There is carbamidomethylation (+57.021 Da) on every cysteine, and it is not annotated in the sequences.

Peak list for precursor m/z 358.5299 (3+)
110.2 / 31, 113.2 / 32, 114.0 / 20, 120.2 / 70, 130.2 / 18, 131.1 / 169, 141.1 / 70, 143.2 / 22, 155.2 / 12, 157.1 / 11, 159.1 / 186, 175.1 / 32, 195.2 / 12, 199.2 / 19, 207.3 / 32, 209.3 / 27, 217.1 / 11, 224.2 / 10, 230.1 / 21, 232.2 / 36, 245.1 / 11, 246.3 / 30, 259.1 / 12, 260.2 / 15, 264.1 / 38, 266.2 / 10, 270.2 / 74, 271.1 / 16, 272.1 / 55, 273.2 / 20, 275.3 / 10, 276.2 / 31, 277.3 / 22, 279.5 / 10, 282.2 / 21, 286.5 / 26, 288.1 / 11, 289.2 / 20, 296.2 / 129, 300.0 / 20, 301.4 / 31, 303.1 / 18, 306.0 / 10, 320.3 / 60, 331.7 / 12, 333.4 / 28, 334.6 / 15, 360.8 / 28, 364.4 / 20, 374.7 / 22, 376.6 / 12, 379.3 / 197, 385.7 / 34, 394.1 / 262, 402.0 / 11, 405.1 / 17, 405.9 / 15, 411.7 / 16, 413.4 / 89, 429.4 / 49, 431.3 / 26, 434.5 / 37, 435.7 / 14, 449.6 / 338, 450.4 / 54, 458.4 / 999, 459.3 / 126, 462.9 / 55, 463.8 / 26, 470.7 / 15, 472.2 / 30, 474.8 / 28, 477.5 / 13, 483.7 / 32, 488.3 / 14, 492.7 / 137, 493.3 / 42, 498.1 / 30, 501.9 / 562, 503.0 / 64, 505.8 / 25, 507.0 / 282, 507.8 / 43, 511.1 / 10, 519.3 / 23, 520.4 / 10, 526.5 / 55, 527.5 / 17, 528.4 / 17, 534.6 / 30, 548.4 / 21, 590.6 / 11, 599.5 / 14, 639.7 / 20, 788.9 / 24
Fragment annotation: 175.1 (y1 +R), 276.2 (y2 +T), 413.4 (y3 +H), 526.5 (y4 +L), 320.3 (y5++ +I), 394.1 (y6++ +F), 458.4 (y7++ +E), 501.9 (y8++ +S), 159.1 (b2 +AS), 548.4 (b5 +EFI), 270.2 (b3-H2O), 131.1 (a2), 110.2 (imm(H)), 120.2 (imm(F)), 527.5 (y4 13C)
Proposed sequence: ASEFILHTR (near certain, 99%)
Modifications: none
Formula: C48H76N14O14
Calculated monoisotopic mass: 1072.5665 Da
Error: +1.2 ppm
Cleavages seen: 8 of 8
Measured neutral mass: 1072.568 Da

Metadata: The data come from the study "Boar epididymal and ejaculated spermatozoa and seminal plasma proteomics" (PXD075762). Taxonomy: Sus scrofa domesticus. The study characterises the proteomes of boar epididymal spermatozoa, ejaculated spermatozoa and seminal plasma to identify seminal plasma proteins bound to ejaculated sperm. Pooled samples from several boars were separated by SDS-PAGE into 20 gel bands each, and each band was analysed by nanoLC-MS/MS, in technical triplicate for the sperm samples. Sample conditions: strain: Pietrain; material: epididymal spermatozoa; health: mature fertile; fraction: gel band 14; extract: SDS extraction, SDS-PAGE in-gel tryptic digest. Protein digestion was performed with trypsin. Fragmentation was carried out by CID, with LTQ Orbitrap Velos as the instrument. Fragments were measured at unit resolution, so match them within 0.5 m/z.